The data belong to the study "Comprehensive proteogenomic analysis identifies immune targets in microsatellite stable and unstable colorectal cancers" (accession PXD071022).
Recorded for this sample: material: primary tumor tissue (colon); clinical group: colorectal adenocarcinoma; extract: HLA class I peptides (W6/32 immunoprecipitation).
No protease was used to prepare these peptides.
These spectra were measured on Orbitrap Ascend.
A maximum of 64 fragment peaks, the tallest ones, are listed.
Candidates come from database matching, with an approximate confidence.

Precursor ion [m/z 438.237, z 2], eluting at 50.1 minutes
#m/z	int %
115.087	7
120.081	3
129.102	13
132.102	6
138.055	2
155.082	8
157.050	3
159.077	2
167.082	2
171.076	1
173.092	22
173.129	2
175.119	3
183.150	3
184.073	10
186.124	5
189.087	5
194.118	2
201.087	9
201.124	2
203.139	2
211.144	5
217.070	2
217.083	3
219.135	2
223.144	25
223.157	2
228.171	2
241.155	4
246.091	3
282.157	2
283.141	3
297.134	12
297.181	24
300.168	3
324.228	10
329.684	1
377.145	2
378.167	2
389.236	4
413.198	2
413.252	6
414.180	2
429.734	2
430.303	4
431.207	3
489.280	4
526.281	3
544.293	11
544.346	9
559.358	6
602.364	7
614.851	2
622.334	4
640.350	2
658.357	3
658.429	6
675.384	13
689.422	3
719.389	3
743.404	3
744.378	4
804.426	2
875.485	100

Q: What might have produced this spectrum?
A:
1. AEMNGKLI, confident

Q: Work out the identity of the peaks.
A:
- 132.102: y1
- 430.303: y4
- 544.346: y5
- 675.384: y6
- 804.426: y7
- 201.087: b2
- 744.378: b7
- 658.357: y6-NH3
- 329.684: y6-NH3(2+)
- 173.092: a2

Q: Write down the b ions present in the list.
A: b2 and b7.

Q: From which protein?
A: Influenza virus NS1A-binding protein (IVNS1ABP, Q9Y6Y0), residues 364 to 371.

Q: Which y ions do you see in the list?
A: y1, y4, y5, y6 and y7.